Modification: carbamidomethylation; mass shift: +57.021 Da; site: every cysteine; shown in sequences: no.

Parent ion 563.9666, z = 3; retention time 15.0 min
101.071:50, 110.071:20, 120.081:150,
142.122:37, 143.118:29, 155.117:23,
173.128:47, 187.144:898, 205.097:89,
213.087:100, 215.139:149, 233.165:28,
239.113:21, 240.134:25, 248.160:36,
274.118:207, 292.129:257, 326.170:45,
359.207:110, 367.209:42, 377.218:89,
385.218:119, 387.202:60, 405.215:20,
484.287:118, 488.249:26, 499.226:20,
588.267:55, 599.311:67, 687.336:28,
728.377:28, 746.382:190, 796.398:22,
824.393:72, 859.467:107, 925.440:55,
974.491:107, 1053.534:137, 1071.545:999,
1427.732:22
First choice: TIFGSIPDIFDVHTK
Est. probability: 99%
Monoisotopic mass: 1688.8774 Da
Error: +0.4 ppm
Matched intensity: 86%
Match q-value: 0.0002
Precursor neutral mass: 1688.878 Da
Fragment ions: immonium H 110.071; immonium F 120.081; a2 187.144; int. FG 205.097; int. PD 213.087; b2 215.139; int. HT 239.113; y2 248.160; int. FGS-H2O 274.118; int. FGS 292.129; int. IPD 326.170; y3-H2O 367.209; y3 385.218; int. IFGS 405.215; y4 484.287; b5-H2O 488.249; int. FDVH 499.226; int. PDIFD 588.267; y5 599.311; int. PDIFDV 687.336; y6-H2O 728.377; y6 746.382; y7 859.467; y8 974.491; y9-H2O 1053.534; y9 1071.545

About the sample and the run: The proteins underwent trypsin digestion. Instrument for these spectra: Orbitrap Fusion Lumos.